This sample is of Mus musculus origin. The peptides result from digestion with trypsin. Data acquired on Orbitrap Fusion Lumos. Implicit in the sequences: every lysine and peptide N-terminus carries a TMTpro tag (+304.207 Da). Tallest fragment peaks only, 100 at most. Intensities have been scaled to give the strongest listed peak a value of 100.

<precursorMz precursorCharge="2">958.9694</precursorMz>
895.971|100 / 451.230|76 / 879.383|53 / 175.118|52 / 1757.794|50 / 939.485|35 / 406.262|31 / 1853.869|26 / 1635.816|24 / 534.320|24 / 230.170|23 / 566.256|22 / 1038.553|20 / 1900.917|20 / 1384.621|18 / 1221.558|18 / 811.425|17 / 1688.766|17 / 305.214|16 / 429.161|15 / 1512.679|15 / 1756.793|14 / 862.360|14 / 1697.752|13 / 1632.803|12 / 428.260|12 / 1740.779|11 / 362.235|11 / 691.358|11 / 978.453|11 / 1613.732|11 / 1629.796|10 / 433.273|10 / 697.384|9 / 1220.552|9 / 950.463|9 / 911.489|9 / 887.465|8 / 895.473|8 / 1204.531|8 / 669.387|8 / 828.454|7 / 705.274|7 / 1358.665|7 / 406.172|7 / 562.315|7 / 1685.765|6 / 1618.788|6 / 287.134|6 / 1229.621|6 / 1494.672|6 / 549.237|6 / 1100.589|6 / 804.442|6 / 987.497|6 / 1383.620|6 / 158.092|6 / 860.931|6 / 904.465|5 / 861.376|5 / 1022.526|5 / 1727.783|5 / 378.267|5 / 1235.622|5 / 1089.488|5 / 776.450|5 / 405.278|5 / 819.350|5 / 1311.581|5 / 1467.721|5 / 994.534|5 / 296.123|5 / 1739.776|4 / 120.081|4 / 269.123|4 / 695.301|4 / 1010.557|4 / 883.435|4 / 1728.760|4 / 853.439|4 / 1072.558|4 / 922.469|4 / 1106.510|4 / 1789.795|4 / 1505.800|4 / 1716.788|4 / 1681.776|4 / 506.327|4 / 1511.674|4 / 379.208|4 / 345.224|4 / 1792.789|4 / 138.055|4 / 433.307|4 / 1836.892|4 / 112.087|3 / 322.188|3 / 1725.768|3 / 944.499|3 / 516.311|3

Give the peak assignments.
112.087 R-NH3 immonium | 120.081 F immonium | 158.092 y1-NH3 | 175.118 y1 | 287.134 y2-NH3 | 305.214 intact tag | 378.267 a1 | 406.172 int QYN | 406.262 b1 | 429.161 int PSED | 451.230 y3 | 506.327 a2 | 516.311 b2-H2O | 534.320 b2 | 566.256 y4 | 669.387 a3 | 695.301 y5 | 697.384 b3 | 705.274 int PSEDFE | 811.425 b4 | 861.376 y7-H2O | 862.360 y7-NH3 | 879.383 y7 | 911.489 a5 | 939.485 b5 | 950.463 precursor-NH3++ | 978.453 y8 | 1010.557 a6 | 1038.553 b6 | 1089.488 y9-NH3 | 1106.510 y9 | 1220.552 y10 | 1383.620 y11 | 1511.674 y12

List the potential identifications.
* TQYNQVPSEDFER - near certain

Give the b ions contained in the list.
b1, b2, b3, b4, b5 and b6.

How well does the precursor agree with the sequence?
Against the calculated m/z of 958.9691, the error is +0.3 ppm.

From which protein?
Coxsackievirus and adenovirus receptor homolog (Cxadr, P97792), residues 316 to 328.